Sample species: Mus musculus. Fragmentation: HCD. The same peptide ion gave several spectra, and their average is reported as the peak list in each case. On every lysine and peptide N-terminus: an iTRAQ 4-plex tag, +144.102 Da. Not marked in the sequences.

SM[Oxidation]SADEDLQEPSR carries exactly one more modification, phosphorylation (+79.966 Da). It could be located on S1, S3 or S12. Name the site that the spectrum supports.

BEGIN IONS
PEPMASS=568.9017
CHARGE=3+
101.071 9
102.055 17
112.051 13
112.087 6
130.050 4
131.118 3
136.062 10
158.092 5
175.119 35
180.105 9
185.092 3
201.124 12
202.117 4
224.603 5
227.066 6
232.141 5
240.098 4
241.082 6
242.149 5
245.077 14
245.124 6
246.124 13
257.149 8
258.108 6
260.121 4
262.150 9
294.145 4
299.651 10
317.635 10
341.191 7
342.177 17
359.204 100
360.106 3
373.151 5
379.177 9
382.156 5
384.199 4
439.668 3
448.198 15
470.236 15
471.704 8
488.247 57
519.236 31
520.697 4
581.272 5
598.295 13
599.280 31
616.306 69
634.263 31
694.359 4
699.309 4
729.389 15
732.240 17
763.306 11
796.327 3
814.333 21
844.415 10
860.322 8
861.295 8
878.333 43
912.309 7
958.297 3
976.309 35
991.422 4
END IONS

The fragment evidence, b1 at 232.141 and b2 at 379.177, agrees with S3 but not with S1. The evidence from y3 at 359.204, y4 at 488.247 and y5 at 616.306 fits S3 and not S12. SM[Oxidation]S[Phospho]ADEDLQEPSR, with S3 as the site.

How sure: 98%
Annotation:
101.07: Imm-Q
102.06: Imm-E
112.09: Imm-R-NH3
158.09: y1-NH3
175.12: y1
180.11: y3 2+
185.09: int(PS)
227.07: int(DE-H2O)
232.14: b1
240.10: int(QE-H2O)
242.15: int(LQ)
245.08: int(DE)
245.12: y2-NH3
258.11: int(QE)
262.15: y2
299.65: y5-H2O 2+
341.19: y3-H2O
342.18: y3-NH3
359.20: y3
360.11: int(DED)
379.18: b2
448.20: b3-H3PO4
470.24: y4-H2O
488.25: y4
519.24: b4-H3PO4
598.30: y5-H2O
599.28: y5-NH3
616.31: y5
634.26: b5-H3PO4
729.39: y6
732.24: b5
763.31: b6-H3PO4
844.42: y7
878.33: b7-H3PO4
912.31: b7-CH4SO
958.30: b7-H2O
976.31: b7
991.42: b8-H3PO4